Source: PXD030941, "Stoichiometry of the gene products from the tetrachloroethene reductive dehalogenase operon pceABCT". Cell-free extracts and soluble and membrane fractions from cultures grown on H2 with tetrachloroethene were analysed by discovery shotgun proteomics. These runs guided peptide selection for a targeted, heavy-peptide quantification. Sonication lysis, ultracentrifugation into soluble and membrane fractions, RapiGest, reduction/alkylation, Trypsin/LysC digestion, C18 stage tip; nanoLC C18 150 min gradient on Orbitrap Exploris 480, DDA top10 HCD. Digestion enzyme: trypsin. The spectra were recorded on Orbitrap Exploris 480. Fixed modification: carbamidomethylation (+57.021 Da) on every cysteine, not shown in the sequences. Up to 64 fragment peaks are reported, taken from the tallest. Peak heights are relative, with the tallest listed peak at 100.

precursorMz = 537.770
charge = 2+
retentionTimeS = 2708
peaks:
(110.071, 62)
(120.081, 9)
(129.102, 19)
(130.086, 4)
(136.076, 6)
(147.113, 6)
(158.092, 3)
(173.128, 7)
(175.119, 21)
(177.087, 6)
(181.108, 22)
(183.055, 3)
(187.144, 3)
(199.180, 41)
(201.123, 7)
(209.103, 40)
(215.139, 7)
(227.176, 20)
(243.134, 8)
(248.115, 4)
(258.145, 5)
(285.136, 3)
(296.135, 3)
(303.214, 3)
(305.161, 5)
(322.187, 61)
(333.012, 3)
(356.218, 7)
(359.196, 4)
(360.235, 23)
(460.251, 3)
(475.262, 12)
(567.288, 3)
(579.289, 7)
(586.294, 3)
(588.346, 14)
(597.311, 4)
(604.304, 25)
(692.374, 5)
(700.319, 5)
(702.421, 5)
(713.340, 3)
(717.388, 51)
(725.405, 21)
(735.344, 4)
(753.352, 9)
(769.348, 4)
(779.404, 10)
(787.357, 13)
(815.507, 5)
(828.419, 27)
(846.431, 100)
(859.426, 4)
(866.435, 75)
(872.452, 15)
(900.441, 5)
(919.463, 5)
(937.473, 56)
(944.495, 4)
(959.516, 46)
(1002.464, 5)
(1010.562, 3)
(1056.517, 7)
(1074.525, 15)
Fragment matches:
175.119 → y1
322.187 → y2
579.289 → y5
692.374 → y6
779.404 → y7
866.435 → y8
937.473 → y9
209.103 → b2
296.135 → b3
567.288 → b6
753.352 → b8
158.092 → y1-17
305.161 → y2-17
919.463 → y9-18
735.344 → b8-18
181.108 → a2
173.128 → internal SL-28
201.123 → internal SL
110.071 → imm(H)
120.081 → imm(F)
First choice: HASSLAADFR, secure
Mods: none | Calculated monoisotopic mass: 1073.5254 Da | Observed mass: 1073.525 Da | Termini: one end was not made by the enzyme | Order not shown by the fragments: A7-D8